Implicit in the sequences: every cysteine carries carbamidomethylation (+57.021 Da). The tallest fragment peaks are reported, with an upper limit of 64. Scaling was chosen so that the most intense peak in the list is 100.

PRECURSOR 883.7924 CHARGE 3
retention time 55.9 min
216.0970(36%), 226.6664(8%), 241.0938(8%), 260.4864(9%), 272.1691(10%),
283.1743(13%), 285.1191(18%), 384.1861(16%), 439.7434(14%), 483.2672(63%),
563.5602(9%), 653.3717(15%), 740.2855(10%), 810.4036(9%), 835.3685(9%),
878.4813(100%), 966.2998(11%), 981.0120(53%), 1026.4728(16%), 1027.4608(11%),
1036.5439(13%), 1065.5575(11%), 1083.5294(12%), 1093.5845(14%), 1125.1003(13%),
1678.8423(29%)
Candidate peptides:
1) NTSVSSLPGKPASQTTGSAPQAVPNPR	probable, 90%
Modifications: none
Monoisotopic mass: 2648.3518 Da
From protein: LsmAD domain-containing protein (NEMVEDRAFT_v1g243962, A7SAG3)
Measured neutral mass: 2648.355 Da
Order taken from the database: N1-T2, S3-L7, P8-K10, P11-T16, S18-A19, P20-Q21, A22-V23, P24-N25, P26-R27
Fragment annotation: 878.4813: y8, 483.2672: y4, 981.0120: y20^2+, 216.0970: b2, 1678.8423: y17, 285.1191: b3-H2O, 384.1861: b4-H2O, 653.3717: y6, 439.7434: y8^2+, 1093.5845: y11, 1036.5439: y10, 283.1743: internal-PGK, 272.1691: y2

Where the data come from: Derived from Nematostella vectensis. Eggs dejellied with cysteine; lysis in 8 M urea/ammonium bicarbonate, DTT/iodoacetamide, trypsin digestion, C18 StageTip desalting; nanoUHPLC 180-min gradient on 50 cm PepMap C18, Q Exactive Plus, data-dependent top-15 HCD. Protein cleavage by trypsin. Fragmentation: HCD.